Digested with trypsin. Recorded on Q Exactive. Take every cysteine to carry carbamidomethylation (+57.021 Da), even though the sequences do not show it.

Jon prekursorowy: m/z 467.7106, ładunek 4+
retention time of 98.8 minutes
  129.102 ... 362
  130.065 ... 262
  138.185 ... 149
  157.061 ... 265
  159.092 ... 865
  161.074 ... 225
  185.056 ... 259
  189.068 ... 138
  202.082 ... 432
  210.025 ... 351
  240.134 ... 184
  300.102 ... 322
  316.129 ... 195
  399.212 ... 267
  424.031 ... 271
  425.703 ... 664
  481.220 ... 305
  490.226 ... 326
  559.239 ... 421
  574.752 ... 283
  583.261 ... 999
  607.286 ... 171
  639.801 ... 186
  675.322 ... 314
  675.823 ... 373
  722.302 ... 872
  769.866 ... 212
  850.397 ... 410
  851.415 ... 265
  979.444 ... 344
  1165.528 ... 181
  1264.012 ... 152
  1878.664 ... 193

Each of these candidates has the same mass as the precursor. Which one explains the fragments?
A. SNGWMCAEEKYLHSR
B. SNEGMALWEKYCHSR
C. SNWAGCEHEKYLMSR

Answer: B, SNEGMALWEKYCHSR.

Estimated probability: 0.99
Marked peaks: immonium W = 159.092; internal GM-CO = 161.074; b2-NH3 = 185.056; internal GM = 189.068; b2 = 202.082; internal WE = 316.129; y3 = 399.212; y6++ = 425.703; y7-H2O++ = 481.220; y7++ = 490.226; y4 = 559.239; y8-NH3++ = 574.752; y8++ = 583.261; internal WEKY = 607.286; y9++ = 639.801; y10++ = 675.322; y10++ isotope = 675.823; y5 = 722.302; y6 = 850.397; y7 = 979.444; y8 = 1165.528